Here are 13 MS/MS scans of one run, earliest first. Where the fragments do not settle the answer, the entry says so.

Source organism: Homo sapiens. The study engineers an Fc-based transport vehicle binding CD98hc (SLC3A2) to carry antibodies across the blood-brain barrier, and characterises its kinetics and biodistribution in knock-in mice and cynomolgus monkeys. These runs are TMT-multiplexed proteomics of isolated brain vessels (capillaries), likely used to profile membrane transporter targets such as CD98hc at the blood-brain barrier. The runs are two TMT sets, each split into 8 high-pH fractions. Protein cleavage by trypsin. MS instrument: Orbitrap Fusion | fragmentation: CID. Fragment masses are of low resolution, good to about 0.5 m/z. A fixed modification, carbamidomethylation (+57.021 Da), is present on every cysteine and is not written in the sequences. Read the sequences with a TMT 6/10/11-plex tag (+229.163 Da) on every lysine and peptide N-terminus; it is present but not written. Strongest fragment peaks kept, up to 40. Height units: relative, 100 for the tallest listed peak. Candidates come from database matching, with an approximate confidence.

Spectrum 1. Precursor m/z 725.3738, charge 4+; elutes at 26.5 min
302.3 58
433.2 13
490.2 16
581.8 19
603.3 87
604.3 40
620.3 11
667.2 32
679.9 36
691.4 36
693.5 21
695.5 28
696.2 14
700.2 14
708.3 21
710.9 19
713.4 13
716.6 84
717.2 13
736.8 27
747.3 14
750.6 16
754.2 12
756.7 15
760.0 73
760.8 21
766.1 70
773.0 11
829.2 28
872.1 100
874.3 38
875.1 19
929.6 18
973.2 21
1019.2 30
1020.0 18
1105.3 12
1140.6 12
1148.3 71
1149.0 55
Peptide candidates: no peptide assigned

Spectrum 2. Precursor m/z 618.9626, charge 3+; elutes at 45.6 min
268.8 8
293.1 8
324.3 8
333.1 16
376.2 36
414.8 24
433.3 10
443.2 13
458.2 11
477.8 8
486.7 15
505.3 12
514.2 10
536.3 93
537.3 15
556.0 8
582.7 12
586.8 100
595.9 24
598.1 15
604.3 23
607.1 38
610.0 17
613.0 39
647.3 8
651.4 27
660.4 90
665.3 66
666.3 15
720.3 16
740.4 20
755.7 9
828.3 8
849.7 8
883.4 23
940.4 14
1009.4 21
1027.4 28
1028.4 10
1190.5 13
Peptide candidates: no peptide assigned

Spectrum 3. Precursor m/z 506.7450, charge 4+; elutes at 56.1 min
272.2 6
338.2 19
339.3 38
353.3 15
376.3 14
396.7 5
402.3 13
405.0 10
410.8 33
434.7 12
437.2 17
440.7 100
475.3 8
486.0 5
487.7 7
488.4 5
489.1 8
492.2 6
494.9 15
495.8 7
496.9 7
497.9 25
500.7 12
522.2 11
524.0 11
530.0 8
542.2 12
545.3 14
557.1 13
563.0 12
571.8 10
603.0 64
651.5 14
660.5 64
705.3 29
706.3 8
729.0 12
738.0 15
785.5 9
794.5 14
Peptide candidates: none found

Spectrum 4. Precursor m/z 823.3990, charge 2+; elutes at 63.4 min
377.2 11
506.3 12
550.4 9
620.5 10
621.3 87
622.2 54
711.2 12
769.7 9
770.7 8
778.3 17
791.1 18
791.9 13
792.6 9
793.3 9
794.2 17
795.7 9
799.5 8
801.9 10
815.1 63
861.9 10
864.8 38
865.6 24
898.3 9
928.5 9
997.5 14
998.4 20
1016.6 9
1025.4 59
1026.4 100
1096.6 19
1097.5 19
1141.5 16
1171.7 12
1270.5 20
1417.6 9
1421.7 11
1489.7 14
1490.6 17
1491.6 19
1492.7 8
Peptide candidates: {"FEDGGYVVCNTR": "moderate"}
Ion assignments:
mz,ion
550.4,y4
1025.4,y9
377.2,b1
506.3,b2
621.3,b3
898.3,b6
997.5,b7
1096.6,b8

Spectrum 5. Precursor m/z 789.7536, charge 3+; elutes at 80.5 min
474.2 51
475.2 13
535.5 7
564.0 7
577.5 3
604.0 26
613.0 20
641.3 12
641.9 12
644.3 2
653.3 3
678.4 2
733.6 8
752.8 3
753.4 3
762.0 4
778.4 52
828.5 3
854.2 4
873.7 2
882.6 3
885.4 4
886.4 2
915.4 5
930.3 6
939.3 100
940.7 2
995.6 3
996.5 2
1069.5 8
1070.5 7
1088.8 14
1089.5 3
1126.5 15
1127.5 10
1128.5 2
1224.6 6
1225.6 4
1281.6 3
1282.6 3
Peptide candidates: unassigned

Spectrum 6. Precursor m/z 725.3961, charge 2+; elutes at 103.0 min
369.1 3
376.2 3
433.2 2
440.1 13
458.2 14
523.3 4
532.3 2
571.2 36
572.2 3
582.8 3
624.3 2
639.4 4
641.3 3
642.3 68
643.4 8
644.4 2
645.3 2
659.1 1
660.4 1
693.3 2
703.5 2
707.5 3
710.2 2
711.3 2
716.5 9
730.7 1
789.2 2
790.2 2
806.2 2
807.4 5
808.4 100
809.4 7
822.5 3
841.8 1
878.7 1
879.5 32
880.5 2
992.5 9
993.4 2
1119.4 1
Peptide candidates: no confident match

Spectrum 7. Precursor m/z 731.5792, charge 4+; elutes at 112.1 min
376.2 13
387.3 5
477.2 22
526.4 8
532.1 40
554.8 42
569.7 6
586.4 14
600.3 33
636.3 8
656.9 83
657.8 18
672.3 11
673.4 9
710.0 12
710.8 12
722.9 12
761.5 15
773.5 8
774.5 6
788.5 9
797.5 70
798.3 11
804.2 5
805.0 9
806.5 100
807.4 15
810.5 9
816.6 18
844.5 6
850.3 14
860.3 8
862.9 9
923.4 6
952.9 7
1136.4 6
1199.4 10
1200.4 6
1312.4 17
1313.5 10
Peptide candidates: {"CNLCDCFLPGTDATTCDSETK": "low"}
Ion assignments:
mz,ion
376.2,y1
477.2,y2
806.5,y13²⁺
862.9,y14²⁺
1199.4,b7
1312.4,b8
656.9,b8²⁺
797.5,y13-H2O²⁺
600.3,b7²⁺ or b3-NH3
1200.4,b7 M+1
1313.5,b8 M+1

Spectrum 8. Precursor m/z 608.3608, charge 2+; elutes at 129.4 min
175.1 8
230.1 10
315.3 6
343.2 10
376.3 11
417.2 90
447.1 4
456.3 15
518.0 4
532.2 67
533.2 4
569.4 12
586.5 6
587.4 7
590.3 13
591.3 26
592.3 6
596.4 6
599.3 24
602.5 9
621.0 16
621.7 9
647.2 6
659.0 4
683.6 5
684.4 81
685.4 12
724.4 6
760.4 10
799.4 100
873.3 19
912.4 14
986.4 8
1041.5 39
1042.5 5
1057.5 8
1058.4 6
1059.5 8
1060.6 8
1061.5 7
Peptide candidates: no peptide assigned

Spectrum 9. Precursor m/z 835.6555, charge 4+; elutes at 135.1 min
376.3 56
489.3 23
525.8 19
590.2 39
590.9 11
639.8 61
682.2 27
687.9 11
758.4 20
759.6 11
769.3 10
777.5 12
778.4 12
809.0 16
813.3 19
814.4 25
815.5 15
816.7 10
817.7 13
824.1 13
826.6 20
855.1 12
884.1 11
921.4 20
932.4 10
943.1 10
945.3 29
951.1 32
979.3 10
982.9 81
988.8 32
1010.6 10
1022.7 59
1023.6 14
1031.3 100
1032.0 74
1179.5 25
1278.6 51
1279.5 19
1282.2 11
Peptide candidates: {"LAEGSAYEEVPTSM[+15.9949]MYSENDISNSIK": "low", "LAEGSAYEEVPTSMM[+15.9949]YSENDISNSIK": "very low"}
These differ only in where the modification sits.
Ion assignments, assuming the first:
mz,ion
376.3,y1
489.3,y2
777.5,y5
932.4,y14²⁺
982.9,y15²⁺
1031.3,y16²⁺
758.4,b6
525.8,b8²⁺
1179.5,b9
590.2,b9²⁺
1278.6,b10
639.8,b10²⁺
1282.2,b21²⁺
921.4,b7 or b15²⁺
759.6,b6 M+1
1279.5,b10 M+1

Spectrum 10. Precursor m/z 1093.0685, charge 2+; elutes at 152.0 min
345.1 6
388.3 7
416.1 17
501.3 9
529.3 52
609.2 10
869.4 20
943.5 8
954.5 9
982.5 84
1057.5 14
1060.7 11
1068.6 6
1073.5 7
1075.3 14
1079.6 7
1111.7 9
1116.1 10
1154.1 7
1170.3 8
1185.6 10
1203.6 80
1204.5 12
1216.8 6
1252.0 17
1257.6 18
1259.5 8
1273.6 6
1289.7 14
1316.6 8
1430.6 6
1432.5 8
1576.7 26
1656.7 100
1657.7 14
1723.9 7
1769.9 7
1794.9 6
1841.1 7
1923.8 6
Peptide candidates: no confident match

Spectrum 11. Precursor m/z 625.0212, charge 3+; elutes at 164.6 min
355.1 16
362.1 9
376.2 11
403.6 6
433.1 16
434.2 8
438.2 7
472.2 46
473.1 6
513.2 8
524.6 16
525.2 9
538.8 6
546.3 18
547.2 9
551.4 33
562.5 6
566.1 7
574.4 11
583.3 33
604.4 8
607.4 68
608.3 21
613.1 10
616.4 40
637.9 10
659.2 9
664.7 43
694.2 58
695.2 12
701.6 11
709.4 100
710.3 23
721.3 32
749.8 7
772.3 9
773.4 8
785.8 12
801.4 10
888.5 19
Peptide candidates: {"IESLSDQVLLLEER": "high"}
Chemical formula: C79[13C]4H142N19[15N]O28
Share of listed intensity explained: 31%
Ion assignments:
mz,ion
433.1,y3
546.3,y4
659.2,y5
772.3,y6
701.6,y12²⁺
472.2,b2
551.4,b8²⁺
664.7,b10²⁺
721.3,b11²⁺
785.8,b12²⁺
473.1,b2 M+1
547.2,y4 M+1

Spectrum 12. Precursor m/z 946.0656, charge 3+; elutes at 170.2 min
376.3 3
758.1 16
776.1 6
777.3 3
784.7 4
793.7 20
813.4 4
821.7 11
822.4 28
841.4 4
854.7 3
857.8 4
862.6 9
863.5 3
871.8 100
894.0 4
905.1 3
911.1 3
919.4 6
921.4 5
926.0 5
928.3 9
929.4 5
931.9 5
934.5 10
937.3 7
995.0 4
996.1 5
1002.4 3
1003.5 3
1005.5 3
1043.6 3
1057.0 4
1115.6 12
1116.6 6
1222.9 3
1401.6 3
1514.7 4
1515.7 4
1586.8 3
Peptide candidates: unassigned

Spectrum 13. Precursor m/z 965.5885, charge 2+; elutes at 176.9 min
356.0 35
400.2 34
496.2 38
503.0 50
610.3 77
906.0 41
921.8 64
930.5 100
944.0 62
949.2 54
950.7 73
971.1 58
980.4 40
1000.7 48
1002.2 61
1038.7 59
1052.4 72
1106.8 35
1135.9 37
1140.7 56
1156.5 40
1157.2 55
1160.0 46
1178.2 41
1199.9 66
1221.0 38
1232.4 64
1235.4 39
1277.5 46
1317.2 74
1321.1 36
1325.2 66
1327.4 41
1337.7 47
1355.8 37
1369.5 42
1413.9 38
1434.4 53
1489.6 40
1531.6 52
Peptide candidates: unknown